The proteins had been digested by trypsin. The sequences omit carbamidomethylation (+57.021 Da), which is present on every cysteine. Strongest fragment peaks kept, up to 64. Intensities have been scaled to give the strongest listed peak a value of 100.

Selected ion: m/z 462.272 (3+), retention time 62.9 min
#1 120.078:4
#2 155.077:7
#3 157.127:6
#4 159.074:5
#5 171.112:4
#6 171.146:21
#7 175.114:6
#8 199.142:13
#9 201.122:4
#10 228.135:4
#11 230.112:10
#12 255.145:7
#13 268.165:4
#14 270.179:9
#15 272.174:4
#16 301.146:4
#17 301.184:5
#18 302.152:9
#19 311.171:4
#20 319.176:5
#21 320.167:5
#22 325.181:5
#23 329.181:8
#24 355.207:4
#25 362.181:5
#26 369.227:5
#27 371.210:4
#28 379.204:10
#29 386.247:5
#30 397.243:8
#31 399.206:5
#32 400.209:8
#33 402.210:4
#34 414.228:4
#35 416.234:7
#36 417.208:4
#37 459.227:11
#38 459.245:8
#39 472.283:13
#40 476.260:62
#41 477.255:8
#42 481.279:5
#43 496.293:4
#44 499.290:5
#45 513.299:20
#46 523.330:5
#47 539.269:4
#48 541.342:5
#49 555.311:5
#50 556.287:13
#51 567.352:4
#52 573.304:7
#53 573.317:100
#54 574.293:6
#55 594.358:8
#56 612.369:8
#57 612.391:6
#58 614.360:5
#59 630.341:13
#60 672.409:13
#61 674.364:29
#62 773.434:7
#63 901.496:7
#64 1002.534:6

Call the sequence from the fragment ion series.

The precursor is at m/z 462.272, its charge is 3+, and its neutral mass is 1383.794 Da.

y series, read from the C-terminus, starting from water plus a proton (19.018):
y? 379.204: +360.186 = a gap, not read here
y? 476.260: +97.056 = P
y? 573.317: +97.057 = P
y? 674.364: +101.047 = T
y? 773.434: +99.070 = V
y? 901.496: +128.062 = a mass that would fit Q, or A + G
y? 1002.534: +101.038 = T
Going from the last y ion to the whole peptide (MH+): 382.27 = a gap, not read here

The b ladder begins at 1.007 (a proton) and is read from the N-terminus:
b2 199.142: +198.135 = perhaps V + V
b3 270.179: +71.037 = A
b? 541.342: +271.163 = a gap, not read here
b? 612.369: +71.027 = A

Given the precursor mass, the b ion at 270.179 and the y ion at 1002.534 break bonds that are 113.10 apart: L/I
Given the precursor mass, the b ion at 541.342 and the y ion at 901.496 break bonds that are 57.03 apart: G

The steps fix {198.135}ALTGAVTPP{360.186}, where a mass stands for residues that they leave open. Each L may be isoleucine.

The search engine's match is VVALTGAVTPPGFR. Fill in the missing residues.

- VV: calculated 198.137, observed 198.135
- GFR: calculated 360.191, observed 360.186
The peptide's calculated mass is 1383.787 Da.

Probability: 99%
Assigned peaks:
ion	m/z
y3	379.204
y4	476.260
y5	573.317
y6	674.364
y7	773.434
y9	901.496
y10	1002.534
b2	199.142
b3	270.179
b6	541.342
b7	612.369
y3-NH3	362.181
y4-NH3	459.227
y5-NH3	556.287
y8-NH3²⁺	414.228
b6-H2O	523.330
b7-H2O	594.358
a2	171.146
int(VA)	171.112
int(VT)	201.122
int(GAV)	228.135
int(TGA)	230.112
int(TGAV)	329.181
immonium F	120.078